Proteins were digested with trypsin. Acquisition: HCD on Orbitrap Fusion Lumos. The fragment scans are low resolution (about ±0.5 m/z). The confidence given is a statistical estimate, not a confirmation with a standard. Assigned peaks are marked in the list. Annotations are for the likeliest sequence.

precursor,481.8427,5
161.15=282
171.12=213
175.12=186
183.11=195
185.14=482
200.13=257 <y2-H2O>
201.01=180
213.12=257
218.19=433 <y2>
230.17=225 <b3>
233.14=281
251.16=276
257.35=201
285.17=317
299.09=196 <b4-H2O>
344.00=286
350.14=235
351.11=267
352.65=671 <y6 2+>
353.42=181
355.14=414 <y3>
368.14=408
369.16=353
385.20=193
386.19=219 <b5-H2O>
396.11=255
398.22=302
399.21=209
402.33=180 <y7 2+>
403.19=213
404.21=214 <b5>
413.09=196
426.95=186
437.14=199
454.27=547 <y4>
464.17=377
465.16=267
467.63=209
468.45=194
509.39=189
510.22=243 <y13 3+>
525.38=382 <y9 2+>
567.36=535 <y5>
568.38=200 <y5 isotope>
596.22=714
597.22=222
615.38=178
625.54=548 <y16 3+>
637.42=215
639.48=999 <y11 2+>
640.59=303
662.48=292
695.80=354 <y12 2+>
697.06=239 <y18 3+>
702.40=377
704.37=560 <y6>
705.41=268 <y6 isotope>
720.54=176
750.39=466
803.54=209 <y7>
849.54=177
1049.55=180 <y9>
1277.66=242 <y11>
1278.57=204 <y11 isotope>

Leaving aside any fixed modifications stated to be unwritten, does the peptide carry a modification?
No, none to report.

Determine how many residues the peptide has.
Residue count: 22.

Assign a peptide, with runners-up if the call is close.
GATSSQAQFHLPMDMVHLVHAK [99%]

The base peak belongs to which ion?
Identity of m/z 639.48: y11 2+ - the last 11 residues (PMDMVHLVHAK), charge 2+.

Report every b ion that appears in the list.
b3 and b5.

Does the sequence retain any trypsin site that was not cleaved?
No site was missed.

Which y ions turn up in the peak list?
y2, y3, y4, y5, y6, y7, y9, y11, y12, y13, y16 and y18.